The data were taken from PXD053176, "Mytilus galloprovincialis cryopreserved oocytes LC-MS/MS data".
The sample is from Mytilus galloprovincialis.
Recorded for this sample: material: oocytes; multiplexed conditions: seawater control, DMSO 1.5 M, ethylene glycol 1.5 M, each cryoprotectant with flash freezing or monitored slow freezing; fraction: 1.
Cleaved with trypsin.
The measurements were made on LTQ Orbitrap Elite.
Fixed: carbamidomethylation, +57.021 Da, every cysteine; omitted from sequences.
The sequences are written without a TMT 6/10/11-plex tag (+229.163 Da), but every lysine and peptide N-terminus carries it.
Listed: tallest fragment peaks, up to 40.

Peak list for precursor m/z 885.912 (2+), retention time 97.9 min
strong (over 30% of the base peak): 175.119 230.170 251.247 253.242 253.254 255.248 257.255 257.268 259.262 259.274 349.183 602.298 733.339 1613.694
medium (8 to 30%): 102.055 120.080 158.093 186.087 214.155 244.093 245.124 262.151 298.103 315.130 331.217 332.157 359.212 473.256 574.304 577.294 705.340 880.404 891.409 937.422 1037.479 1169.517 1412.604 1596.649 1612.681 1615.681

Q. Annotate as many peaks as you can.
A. 175.119 (y1), 262.151 (y2), 349.183 (y3), 577.294 (y5), 891.409 (y8), 1169.517 (y10), 1412.604 (y12), 359.212 (b1), 473.256 (b2), 602.298 (b3), 733.339 (b4), 880.404 (b5), 937.422 (b6), 158.093 (y1-17), 245.124 (y2-17), 332.157 (y3-17), 331.217 (a1), 574.304 (a3), 705.340 (a4), 315.130 (internal GQE), 102.055 (imm. E), 120.080 (imm. F), 230.170 (whole tag)

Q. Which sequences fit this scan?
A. ENEMFGQEVESSR (confidence 99%)

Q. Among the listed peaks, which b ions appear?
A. b1, b2, b3, b4, b5 and b6.